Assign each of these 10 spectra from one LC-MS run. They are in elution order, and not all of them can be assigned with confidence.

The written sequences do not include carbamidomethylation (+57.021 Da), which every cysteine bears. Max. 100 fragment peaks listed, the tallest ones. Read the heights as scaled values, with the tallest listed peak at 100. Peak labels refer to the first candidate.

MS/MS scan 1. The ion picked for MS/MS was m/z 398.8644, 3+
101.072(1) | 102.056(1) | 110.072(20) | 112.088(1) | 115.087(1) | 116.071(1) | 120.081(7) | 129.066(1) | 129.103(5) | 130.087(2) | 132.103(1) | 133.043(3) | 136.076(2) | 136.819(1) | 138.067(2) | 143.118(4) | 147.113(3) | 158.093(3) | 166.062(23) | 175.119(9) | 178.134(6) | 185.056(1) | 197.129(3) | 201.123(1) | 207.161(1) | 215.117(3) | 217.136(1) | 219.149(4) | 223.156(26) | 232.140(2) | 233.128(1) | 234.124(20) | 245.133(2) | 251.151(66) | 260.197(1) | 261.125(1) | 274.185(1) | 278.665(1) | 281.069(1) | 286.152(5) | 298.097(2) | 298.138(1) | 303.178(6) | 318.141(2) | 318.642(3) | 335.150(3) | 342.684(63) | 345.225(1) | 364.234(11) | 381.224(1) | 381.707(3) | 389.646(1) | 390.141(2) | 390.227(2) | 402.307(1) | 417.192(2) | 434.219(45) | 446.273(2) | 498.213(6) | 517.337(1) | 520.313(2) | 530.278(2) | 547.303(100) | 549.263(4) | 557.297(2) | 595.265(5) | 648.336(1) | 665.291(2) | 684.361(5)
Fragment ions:
* 175.119 = y1
* 335.150 = y2
* 498.213 = y3
* 595.265 = y4
* 298.138 = y4²⁺
* 158.093 = y1-NH3
* 112.088 = imm(R-NH3)
* 133.043 = imm(C(cam))
* 136.076 = imm(Y)
ID: IKPTCPYCR
How sure: 0.55
Alternatives: VDGM[Oxidation]DILCVR with an M+1 precursor 0.05; another sequence or form 0.40
Different peptides fit this precursor.

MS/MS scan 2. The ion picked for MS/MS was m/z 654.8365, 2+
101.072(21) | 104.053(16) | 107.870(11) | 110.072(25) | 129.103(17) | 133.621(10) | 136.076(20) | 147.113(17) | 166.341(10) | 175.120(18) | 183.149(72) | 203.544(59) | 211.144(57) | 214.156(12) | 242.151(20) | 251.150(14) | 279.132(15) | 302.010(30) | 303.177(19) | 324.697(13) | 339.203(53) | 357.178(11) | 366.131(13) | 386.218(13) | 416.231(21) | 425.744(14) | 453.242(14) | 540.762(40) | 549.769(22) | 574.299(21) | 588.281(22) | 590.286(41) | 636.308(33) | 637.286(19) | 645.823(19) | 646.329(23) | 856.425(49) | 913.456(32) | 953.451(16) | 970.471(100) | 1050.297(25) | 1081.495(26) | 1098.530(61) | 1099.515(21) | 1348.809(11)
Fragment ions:
* 175.120 = y1
* 386.218 = y4
* 574.299 = y6
* 856.425 = y9
* 913.456 = y10
* 970.471 = y11
* 1098.530 = y12
* 549.769 = y12²⁺
* 211.144 = b2
* 339.203 = b3
* 453.242 = b5
* 953.451 = y11-NH3
* 1081.495 = y12-NH3
* 540.762 = y12-H2O²⁺
* 590.286 = b7-NH3
* 183.149 = a2
* 645.823 = precursor-H2O²⁺
* 646.329 = precursor-NH3²⁺
* 214.156 = LQ-CO internal
* 242.151 = LQ internal
* 101.072 = imm(Q)
ID: PLQGGPGQSTGPGR
How sure: 0.99
Alternatives: -
Theoretical neutral mass: 1307.6582 Da

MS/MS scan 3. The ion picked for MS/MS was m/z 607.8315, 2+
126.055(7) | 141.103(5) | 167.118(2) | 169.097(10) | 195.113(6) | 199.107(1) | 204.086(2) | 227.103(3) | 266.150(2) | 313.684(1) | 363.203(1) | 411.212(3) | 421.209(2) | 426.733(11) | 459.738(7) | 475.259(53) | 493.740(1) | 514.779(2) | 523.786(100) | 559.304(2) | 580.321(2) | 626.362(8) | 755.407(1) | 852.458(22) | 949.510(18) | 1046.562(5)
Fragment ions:
* 626.362 = y5
* 313.684 = y5²⁺
* 755.407 = y6
* 852.458 = y7
* 426.733 = y7²⁺
* 949.510 = y8
* 475.259 = y8²⁺
* 1046.562 = y9
* 523.786 = y9²⁺
* 559.304 = y10²⁺
* 169.097 = b2
* 266.150 = b3
* 363.203 = b4
* 514.779 = y9-H2O²⁺
* 141.103 = a2
* 167.118 = PP-CO internal
* 195.113 = PP internal
* 199.107 = PE-CO internal
* 227.103 = PE internal
* 421.209 = PPPE internal
ID: PAPPPEPERPK
How sure: 0.99
Alternatives: -
Theoretical neutral mass: 1213.6455 Da | Peptide ends: one end was not made by the enzyme

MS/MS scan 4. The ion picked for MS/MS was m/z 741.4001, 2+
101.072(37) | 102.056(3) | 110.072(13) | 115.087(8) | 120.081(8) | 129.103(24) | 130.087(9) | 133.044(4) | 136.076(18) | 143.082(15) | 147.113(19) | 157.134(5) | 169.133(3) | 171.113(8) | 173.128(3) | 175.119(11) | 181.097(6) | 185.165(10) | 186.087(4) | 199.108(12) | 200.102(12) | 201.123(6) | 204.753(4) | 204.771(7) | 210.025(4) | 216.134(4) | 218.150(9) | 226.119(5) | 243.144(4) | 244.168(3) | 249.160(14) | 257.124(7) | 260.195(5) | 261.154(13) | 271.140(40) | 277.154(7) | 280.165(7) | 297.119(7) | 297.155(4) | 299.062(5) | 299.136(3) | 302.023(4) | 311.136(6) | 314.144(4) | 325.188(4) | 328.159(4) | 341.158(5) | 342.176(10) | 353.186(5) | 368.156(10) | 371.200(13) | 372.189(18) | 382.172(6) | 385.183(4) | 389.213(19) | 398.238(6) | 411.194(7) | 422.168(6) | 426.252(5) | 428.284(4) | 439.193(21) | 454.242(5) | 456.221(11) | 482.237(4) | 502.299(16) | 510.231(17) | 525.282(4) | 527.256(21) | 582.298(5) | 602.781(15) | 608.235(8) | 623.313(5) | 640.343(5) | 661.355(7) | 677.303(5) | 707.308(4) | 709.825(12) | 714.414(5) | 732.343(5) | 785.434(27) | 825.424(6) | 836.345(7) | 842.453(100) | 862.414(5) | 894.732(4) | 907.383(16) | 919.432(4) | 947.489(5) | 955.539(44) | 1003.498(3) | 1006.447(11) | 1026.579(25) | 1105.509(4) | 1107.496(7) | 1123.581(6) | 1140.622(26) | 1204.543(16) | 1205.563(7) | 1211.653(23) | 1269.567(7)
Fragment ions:
* 147.113 = y1
* 261.154 = y2
* 389.213 = y3
* 502.299 = y4
* 785.434 = y6
* 842.453 = y7
* 955.539 = y8
* 1026.579 = y9
* 1140.622 = y10
* 1211.653 = y11
* 143.082 = b2
* 271.140 = b3
* 342.176 = b4
* 456.221 = b5
* 527.256 = b6
* 640.343 = b7
* 129.103 = y1-H2O
* 130.087 = y1-NH3
* 372.189 = y3-NH3
* 825.424 = y7-NH3
* 1123.581 = y10-NH3
* 439.193 = b5-NH3
* 510.231 = b6-NH3
* 623.313 = b7-NH3
* 115.087 = a2
* 243.144 = a3
* 171.113 = IG internal
* 186.087 = AN internal
* 200.102 = AQ internal
* 257.124 = ANA internal
* 314.144 = QAN internal
* 385.183 = AQAN internal
* 454.242 = IGPW internal
* 525.282 = PWIQ internal
* 101.072 = imm(Q)
ID: AAQANAIGPWIQNK
How sure: 0.99
Alternatives: -
Theoretical neutral mass: 1480.7787 Da | Peptide ends: one end was not made by the enzyme

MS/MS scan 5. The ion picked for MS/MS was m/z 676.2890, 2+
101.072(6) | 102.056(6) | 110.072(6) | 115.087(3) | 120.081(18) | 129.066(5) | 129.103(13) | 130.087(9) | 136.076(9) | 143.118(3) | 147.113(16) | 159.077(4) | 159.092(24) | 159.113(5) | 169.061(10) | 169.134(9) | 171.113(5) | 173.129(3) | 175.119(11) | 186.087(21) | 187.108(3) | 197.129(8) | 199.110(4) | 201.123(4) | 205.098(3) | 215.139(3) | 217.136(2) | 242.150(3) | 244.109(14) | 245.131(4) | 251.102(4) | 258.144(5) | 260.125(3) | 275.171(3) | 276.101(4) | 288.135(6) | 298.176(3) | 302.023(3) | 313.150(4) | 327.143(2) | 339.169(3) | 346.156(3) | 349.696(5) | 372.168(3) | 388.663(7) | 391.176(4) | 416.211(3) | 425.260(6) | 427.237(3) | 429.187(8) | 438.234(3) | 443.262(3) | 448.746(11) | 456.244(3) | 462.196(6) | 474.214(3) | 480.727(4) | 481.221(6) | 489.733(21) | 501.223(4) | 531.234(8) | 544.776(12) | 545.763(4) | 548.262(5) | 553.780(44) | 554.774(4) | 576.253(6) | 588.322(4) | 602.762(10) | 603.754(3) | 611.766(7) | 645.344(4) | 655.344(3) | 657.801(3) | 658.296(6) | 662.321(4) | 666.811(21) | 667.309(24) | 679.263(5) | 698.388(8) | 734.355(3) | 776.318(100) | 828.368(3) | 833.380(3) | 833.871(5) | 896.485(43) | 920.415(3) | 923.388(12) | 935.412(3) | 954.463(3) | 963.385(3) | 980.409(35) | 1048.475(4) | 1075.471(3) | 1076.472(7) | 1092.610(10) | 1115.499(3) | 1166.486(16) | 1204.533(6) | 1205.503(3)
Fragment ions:
* 276.101 = y2
* 679.263 = y5
* 776.318 = y6
* 388.663 = y6²⁺
* 923.388 = y7
* 462.196 = y7²⁺
* 980.409 = y8
* 1166.486 = y9
* 186.087 = b2
* 372.168 = b3
* 429.187 = b4
* 576.253 = b5
* 1076.472 = b9
* 963.385 = y8-NH3
* 169.061 = b2-NH3
* 548.262 = a5
* 1048.475 = a9
* 391.176 = WGF internal
* 501.223 = PSCR internal
* 101.072 = imm(Q)
* 120.081 = imm(F)
* 159.092 = imm(W)
ID: GQWGFPSCRPC
How sure: 0.99
Alternatives: -
Theoretical neutral mass: 1350.5598 Da | Peptide ends: one end was not made by the enzyme

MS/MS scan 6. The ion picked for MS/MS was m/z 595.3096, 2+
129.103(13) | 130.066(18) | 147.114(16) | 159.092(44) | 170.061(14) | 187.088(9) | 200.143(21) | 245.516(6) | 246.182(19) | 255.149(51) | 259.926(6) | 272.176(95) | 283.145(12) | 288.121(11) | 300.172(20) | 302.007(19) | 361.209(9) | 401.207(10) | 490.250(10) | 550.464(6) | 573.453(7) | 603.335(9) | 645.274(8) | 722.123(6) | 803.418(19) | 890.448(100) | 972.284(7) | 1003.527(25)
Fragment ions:
* 147.114 = y1
* 246.182 = y2
* 361.209 = y3
* 490.250 = y4
* 603.335 = y5
* 803.418 = y7
* 890.448 = y8
* 1003.527 = y9
* 300.172 = b2
* 129.103 = y1-H2O
* 272.176 = a2
* 288.121 = SAE internal
* 401.207 = LSAE internal
* 159.092 = imm(W)
ID: WLSAEIEDVK
How sure: 0.99
Alternatives: -
Theoretical neutral mass: 1188.6027 Da

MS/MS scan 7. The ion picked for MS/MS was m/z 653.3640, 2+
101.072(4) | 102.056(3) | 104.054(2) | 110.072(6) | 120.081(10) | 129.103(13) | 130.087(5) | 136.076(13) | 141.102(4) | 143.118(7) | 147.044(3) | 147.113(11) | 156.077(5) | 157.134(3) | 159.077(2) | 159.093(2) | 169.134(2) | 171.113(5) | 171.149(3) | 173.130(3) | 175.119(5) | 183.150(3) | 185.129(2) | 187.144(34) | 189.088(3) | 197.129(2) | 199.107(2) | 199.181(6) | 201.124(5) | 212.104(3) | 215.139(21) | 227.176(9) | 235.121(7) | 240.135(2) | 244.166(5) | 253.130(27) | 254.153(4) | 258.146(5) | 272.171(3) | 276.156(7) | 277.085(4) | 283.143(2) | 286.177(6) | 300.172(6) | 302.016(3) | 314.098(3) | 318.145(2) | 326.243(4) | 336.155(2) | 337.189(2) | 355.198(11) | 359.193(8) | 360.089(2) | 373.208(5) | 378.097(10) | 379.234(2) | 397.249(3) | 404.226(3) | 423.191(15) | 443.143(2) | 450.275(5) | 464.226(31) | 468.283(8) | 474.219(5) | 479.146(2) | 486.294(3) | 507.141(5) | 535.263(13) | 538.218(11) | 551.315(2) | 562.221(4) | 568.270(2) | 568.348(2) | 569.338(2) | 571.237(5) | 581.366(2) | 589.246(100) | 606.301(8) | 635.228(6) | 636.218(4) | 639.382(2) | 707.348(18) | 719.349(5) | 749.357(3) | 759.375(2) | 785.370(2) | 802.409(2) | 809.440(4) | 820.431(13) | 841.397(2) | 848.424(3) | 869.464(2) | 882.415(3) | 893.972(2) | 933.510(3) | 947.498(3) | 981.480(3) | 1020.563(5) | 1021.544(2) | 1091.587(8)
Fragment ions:
* 156.077 = y1
* 253.130 = y2
* 464.226 = y4
* 535.263 = y5
* 606.301 = y6
* 707.348 = y7
* 820.431 = y8
* 933.510 = y9
* 1091.587 = y11
* 215.139 = b2
* 286.177 = b3
* 373.208 = b4
* 486.294 = b5
* 235.121 = y2-H2O
* 197.129 = b2-H2O
* 355.198 = b4-H2O
* 468.283 = b5-H2O
* 581.366 = b6-H2O
* 187.144 = a2
* 240.135 = AAP internal
* 283.143 = APN internal
* 110.072 = imm(H)
ID: TIASLLTAAPNPH
How sure: 0.99
Alternatives: -
Theoretical neutral mass: 1304.7089 Da | Peptide ends: one end was not made by the enzyme

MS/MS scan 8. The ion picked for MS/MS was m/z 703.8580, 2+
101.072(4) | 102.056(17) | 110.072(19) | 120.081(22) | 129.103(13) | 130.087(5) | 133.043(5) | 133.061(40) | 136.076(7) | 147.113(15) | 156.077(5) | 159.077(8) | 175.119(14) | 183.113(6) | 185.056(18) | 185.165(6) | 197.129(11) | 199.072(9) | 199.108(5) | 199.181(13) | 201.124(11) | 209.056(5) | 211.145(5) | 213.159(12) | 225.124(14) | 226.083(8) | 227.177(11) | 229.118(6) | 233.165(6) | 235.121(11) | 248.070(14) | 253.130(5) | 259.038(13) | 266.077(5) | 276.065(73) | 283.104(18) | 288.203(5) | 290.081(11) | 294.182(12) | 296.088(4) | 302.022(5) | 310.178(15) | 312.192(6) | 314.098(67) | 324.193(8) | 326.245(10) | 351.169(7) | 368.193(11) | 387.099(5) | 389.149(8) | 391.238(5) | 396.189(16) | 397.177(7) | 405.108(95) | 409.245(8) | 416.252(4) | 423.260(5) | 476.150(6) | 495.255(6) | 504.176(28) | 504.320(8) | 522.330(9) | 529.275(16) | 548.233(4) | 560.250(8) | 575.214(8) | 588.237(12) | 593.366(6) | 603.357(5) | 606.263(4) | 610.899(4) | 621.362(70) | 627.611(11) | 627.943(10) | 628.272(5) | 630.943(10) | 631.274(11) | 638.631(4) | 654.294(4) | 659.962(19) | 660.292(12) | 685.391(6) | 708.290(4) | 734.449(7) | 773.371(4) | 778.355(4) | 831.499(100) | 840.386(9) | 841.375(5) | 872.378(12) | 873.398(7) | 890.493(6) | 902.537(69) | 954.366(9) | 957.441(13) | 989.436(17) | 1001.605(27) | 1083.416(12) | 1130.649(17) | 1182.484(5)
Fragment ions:
* 147.113 = y1
* 310.178 = y2
* 423.260 = y3
* 621.362 = y5
* 734.449 = y6
* 831.499 = y7
* 416.252 = y7²⁺
* 902.537 = y8
* 1001.605 = y9
* 1130.649 = y10
* 276.065 = b2
* 405.108 = b3
* 504.176 = b4
* 575.214 = b5
* 129.103 = y1-H2O
* 130.087 = y1-NH3
* 603.357 = y5-H2O
* 387.099 = b3-H2O
* 248.070 = a2
* 199.108 = PT internal
* 201.124 = EV-CO internal
* 211.145 = PL internal
* 229.118 = EV internal
* 290.081 = CE internal
* 294.182 = LPT-H2O internal
* 312.192 = LPT internal
* 389.149 = CEV internal
* 409.245 = PLPT internal
* 522.330 = PLPTI internal
* 685.391 = PLPTIY internal
* 102.056 = imm(E)
* 133.043 = imm(C(cam))
* 136.076 = imm(Y)
ID: DCEVAPLPTIYK with an M+1 precursor
How sure: 0.99
Alternatives: -
Theoretical neutral mass: 1404.6959 Da

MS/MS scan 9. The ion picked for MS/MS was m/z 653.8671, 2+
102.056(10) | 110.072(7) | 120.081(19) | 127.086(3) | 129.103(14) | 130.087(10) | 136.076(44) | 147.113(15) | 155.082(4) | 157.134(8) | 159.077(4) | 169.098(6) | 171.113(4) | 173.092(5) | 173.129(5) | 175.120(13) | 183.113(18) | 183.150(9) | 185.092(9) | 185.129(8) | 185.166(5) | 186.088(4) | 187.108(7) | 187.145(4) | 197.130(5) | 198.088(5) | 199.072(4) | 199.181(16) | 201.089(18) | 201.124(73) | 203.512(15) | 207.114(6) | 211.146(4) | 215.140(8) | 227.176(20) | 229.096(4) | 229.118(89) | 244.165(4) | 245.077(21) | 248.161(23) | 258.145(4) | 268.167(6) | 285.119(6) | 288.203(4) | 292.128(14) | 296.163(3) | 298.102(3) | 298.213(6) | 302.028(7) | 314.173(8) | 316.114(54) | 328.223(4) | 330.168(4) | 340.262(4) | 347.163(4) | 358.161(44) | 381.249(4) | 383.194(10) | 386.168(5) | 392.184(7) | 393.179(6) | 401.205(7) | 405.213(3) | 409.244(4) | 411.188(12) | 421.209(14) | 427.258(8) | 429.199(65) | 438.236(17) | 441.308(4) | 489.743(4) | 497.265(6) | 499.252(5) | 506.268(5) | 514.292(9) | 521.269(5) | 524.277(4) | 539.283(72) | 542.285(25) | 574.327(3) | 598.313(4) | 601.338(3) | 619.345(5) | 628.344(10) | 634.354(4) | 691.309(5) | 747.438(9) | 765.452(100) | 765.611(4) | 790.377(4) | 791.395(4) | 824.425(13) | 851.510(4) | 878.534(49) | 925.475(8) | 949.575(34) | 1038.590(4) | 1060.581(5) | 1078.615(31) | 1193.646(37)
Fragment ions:
* 147.113 = y1
* 248.161 = y2
* 438.236 = y3
* 539.283 = y4
* 765.452 = y6
* 878.534 = y7
* 949.575 = y8
* 1078.615 = y9
* 1193.646 = y10
* 229.118 = b2
* 358.161 = b3
* 429.199 = b4
* 542.285 = b5
* 129.103 = y1-H2O
* 130.087 = y1-NH3
* 421.209 = y3-NH3
* 521.269 = y4-H2O
* 634.354 = y5-H2O
* 747.438 = y6-H2O
* 411.188 = b4-H2O
* 524.277 = b5-H2O
* 201.124 = a2
* 330.168 = a3
* 401.205 = a4
* 514.292 = a5
* 157.134 = AI-CO internal
* 173.092 = EA-CO internal
* 185.129 = AI internal
* 187.145 = IT-CO internal
* 197.130 = IT-H2O internal
* 199.181 = IL-CO internal
* 201.089 = EA internal
* 215.140 = IT internal
* 227.176 = IL internal
* 245.077 = DE internal
* 292.128 = TW[Trp->Kynurenin] internal
* 296.163 = EAI-H2O internal
* 298.102 = DEA-H2O internal
* 298.213 = AIL internal
* 314.173 = EAI internal
* 316.114 = DEA internal
* 328.223 = LIT internal
* 340.262 = ILI internal
* 393.179 = TW[Trp->Kynurenin]T internal
* 405.213 = ITW[Trp->Kynurenin] internal
* 427.258 = EAIL internal
* 441.308 = ILIT internal
* 102.056 = imm(E)
ID: IDEAILITW[Trp->Kynurenin]TK
How sure: 0.90
Alternatives: -
Theoretical neutral mass: 1305.7180 Da

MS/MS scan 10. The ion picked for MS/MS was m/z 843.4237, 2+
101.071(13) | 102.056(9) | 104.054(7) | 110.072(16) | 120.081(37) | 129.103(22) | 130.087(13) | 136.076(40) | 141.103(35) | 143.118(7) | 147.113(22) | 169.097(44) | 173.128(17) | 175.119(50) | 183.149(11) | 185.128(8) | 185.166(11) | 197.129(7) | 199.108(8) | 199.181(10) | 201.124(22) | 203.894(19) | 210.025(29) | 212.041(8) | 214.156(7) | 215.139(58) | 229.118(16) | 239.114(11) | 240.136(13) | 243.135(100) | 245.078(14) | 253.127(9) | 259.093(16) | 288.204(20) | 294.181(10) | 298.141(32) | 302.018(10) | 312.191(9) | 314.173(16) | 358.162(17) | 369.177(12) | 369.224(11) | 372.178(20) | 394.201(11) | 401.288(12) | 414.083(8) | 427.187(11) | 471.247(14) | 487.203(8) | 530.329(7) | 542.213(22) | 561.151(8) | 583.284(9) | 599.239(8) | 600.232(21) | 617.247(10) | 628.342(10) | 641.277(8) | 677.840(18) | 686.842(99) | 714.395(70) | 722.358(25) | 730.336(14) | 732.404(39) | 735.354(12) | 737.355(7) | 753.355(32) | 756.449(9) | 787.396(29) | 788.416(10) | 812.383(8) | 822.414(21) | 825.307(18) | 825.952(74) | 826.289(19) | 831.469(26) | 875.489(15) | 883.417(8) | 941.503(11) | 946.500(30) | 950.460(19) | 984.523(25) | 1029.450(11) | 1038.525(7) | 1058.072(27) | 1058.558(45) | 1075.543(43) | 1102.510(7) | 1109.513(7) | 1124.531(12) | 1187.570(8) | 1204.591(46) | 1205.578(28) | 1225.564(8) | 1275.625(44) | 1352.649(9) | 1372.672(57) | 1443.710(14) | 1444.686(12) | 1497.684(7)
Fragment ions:
* 175.119 = y1
* 288.204 = y2
* 401.288 = y3
* 530.329 = y4
* 732.404 = y5
* 831.469 = y6
* 946.500 = y7
* 1075.543 = y8
* 1204.591 = y9
* 1275.625 = y10
* 1372.672 = y11
* 686.842 = y11²⁺
* 1443.710 = y12
* 722.358 = y12²⁺
* 243.135 = b2
* 314.173 = b3
* 714.395 = y5-H2O
* 1187.570 = y9-NH3
* 677.840 = y11-H2O²⁺
* 215.139 = a2
* 240.136 = APA internal
* 298.141 = EAP internal
* 369.177 = EAPA internal
* 542.213 = PAEED internal
* 641.277 = PAEEDV internal
* 102.056 = imm(E)
ID: LEAPAEEDVW[Oxidation]EILR
How sure: 0.90
Alternatives: -
Theoretical neutral mass: 1684.8308 Da

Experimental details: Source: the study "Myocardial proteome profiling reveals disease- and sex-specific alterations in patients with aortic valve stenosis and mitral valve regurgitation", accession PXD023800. Organism: Homo sapiens. The sample: run type: pooled QC; method: Q Exactive HF-X, label-free data-dependent acquisition, unfractionated. Digestion protease: trypsin. Fragmentation used: HCD.